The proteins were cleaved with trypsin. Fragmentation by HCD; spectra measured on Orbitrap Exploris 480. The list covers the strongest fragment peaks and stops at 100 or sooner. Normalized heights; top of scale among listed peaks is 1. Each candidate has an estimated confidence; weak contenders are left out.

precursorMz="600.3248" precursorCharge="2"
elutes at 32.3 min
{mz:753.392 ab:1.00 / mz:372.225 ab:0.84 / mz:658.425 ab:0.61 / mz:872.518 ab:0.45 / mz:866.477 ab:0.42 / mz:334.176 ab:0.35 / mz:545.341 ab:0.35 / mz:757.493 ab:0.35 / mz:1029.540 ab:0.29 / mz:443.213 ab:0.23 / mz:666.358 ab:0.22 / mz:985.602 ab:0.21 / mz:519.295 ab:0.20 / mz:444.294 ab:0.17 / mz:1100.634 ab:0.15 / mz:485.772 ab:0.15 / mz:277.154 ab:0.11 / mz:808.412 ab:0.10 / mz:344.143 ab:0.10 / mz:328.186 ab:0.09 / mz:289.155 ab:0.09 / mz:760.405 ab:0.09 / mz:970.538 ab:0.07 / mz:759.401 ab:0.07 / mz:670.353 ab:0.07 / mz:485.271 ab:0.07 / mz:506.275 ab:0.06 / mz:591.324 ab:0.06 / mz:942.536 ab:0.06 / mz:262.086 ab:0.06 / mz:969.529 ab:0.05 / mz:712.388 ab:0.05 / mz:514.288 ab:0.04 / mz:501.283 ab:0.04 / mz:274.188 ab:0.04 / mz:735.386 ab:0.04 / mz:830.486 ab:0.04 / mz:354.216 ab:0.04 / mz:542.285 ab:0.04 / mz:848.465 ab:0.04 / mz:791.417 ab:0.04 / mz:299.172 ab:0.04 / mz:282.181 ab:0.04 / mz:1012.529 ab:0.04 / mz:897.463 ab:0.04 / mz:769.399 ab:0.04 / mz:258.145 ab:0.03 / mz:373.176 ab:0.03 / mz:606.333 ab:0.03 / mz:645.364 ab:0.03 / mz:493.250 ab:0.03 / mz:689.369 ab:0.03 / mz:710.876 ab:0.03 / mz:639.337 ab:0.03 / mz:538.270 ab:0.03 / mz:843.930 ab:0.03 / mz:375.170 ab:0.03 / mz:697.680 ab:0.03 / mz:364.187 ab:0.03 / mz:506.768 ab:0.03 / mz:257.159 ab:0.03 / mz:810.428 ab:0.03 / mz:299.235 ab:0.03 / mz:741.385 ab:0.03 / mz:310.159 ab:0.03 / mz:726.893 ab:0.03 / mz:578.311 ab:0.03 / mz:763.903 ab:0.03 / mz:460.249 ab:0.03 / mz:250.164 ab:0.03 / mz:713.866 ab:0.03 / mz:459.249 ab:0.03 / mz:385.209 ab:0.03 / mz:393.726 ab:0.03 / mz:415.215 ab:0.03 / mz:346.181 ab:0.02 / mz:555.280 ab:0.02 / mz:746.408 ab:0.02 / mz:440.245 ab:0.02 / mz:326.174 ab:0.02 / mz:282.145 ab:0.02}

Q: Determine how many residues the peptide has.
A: Residues: 11.

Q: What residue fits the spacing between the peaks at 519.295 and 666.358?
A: The gap amounts to 147.063; the matching residue is phenylalanine (F) at residue mass 147.068.

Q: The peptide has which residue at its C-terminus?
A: K, that is, lysine.

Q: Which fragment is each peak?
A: 372.225: y4, 519.295: y5, 666.358: y6, 753.392: y7, 866.477: y8, 1029.540: y9, 334.176: b3, 257.159: y3-H2O, 258.145: y3-NH3, 354.216: y4-H2O, 735.386: y7-H2O, 848.465: y8-H2O, 591.324: prec-H2O 2+, 277.154: IY internal, 364.187: YLS internal

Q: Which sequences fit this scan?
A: GIYLSFFPGAK
Est. probability: 0.99

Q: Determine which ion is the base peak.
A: Peak m/z 753.392 -> y7: the last 7 residues (SFFPGAK), charge 1+.

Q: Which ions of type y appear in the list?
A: y4, y5, y6, y7, y8 and y9.